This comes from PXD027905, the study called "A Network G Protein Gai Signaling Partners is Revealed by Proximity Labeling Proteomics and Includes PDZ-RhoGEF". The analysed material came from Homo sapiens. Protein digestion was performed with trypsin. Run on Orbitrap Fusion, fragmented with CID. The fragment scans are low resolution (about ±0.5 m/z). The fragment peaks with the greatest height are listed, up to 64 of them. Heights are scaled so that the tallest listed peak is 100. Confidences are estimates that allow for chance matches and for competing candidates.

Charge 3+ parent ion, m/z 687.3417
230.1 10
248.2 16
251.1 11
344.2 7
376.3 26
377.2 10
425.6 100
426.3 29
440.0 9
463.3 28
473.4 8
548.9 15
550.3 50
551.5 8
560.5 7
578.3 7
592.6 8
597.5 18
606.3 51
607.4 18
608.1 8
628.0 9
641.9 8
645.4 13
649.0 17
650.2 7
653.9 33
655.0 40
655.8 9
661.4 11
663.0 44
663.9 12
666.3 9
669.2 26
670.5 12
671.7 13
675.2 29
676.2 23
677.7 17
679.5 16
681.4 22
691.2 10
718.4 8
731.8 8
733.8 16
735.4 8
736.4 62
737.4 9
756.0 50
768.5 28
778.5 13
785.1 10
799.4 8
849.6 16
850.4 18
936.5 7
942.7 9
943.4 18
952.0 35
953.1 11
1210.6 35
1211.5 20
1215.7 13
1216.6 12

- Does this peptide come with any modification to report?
  Yes. The peptide carries the following: a TMT 6/10/11-plex tag on the N-terminus, carbamidomethylation on C7 and a TMT 6/10/11-plex tag on K14.

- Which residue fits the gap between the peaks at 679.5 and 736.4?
  That is a gap of 56.9, so it matches glycine (G) (residue mass 57.0).

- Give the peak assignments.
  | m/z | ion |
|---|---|
| 376.3 | y1 +K(tmt) |
| 463.3 | y2 +S |
| 550.3 | y3 +S |
| 679.5 | y4 +E |
| 736.4 | y5 +G |
| 849.6 | y6 +L |
| 936.5 | y7 +S |
| 548.9 | y8 2+ +C(cam) |
| 1210.6 | y9 +N |
| 251.1 | b2 2+ +(tmt)-RD |
| 735.4 | b4 +SF |
| 850.4 | b5 +D |
| 663.0 | b9 2+ |
| 691.2 | b10 2+ +G |
| 756.0 | b11 2+ +E |
| 799.4 | b12 2+ +S |
| 653.9 | b9-H2O 2+ |
| 473.4 | a2 |
| 560.5 | a3 |
| 425.6 | b5 2+ or y6 2+ |
| 597.5 | b8-H2O 2+ or y9-NH3 2+ |
| 606.3 | b8 2+ or y9 2+ |
| 718.4 | b4-NH3 or y5-H2O |
| 681.4 | prec-H2O 3+ |
| 551.5 | y3 isotope |
| 737.4 | y5 isotope |

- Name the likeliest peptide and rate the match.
  (tmt)-RDSFDNC(cam)SLGESSK(tmt)
Reliability: 0.99

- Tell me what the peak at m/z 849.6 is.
  The peak at m/z 849.6 is y6: the last 6 residues (LGESSK), charge 1+.